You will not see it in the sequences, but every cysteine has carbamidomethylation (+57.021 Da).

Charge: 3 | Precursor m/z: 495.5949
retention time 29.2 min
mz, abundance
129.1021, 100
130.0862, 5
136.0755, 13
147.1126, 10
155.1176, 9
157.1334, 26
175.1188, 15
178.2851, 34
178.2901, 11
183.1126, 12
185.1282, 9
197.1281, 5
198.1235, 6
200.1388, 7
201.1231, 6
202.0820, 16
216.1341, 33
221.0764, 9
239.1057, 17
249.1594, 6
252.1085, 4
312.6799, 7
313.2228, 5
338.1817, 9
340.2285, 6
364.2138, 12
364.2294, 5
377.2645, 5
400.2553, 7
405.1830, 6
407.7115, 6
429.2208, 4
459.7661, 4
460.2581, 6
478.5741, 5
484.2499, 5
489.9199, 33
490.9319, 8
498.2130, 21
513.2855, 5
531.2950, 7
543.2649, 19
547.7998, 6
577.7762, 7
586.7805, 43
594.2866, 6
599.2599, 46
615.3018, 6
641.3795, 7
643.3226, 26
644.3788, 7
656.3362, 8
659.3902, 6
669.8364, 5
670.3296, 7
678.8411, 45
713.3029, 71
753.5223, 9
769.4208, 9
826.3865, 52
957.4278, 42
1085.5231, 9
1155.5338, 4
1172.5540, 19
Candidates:
* KAISKMLNTCYR (confident, 99%)
Chemical formula: C63H109N19O18S2
Calculated mass: 1483.7639 Da
Protein's organism: Escherichia coli
Observed mass: 1483.763 Da
Order not fixed by the main ion series: none
Peak assignments: 136.0755 is immonium Y, 157.1334 is internal AI-CO, 175.1188 is y1, 183.1126 is b2-NH3, 185.1282 is internal AI, 198.1235 is internal SK-H2O, 200.1388 is b2, 201.1231 is internal IS, 216.1341 is internal SK, 313.2228 is b3, 338.1817 is y2, 400.2553 is b4, 405.1830 is y6-NH3++, 429.2208 is y10+++, 460.2581 is internal ISKM, 489.9199 is precursor-NH3+++, 498.2130 is y3, 543.2649 is y8++, 577.7762 is y9-H2O++, 586.7805 is y9++, 599.2599 is y4, 641.3795 is b6-H2O, 643.3226 is y10++, 659.3902 is b6, 669.8364 is y11-H2O++, 670.3296 is y11-NH3++, 678.8411 is y11++, 713.3029 is y5, 826.3865 is y6, 957.4278 is y7, 1085.5231 is y8, 1155.5338 is y9-NH3, 1172.5540 is y9

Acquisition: The biological source of the sample is Escherichia coli. Sample conditions: run type: fraction series; strain: K12; material: affinity pull-down eluate from cell lysate; genotype: SPA-tagged rpoB; treatment: anti-FLAG pull-down, bait RpoB; extract: sulfo-SDA crosslinked tryptic peptides, peptide size exclusion fraction; fraction: SEC fraction 11. Digestion: trypsin. Instrument of acquisition: Orbitrap Fusion Lumos.